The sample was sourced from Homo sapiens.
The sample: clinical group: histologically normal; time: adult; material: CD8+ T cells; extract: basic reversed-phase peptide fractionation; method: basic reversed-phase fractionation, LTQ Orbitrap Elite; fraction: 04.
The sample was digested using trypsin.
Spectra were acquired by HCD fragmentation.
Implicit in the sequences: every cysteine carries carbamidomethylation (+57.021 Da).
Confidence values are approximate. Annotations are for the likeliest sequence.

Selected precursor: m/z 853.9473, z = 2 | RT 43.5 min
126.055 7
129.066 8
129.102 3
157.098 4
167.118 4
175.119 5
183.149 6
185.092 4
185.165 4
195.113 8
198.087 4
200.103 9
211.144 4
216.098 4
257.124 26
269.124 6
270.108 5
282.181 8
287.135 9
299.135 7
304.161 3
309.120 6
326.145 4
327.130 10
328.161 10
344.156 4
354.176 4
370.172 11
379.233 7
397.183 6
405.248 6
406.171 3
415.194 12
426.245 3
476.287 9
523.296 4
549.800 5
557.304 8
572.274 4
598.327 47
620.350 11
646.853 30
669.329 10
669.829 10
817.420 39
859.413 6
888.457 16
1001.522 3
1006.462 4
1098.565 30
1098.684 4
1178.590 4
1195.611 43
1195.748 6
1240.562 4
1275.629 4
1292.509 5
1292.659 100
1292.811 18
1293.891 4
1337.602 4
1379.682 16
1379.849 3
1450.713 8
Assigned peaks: 129.066: b2+, 175.119: y1+, 257.124: b3+, 269.124: QAS-H2O internal, 282.181: PIA internal, 287.135: QAS internal, 328.161: b4+, 379.233: PPIA internal, 397.183: b5-H2O+, 405.248: PPPI internal, 415.194: b5+, 476.287: PPPIA internal, 549.800: y10++, 557.304: y5+, 598.327: y11++, 646.853: y12++, 817.420: y7+, 888.457: y8+
Hits:
- GAQASPPPIAPYPSPTR 99%
PTMs: none
Elemental formula: C77H119N21O23
Monoisotopic mass: 1705.8788 Da
Explained intensity: 37%
Source protein: Inhibitor of nuclear factor kappa-B kinase subunit epsilon (IKBKE, Q14164)
Protein's organism: Homo sapiens
Residues whose order the peaks leave open: G1-A2, P8-I9, P11-Y12, P13-T16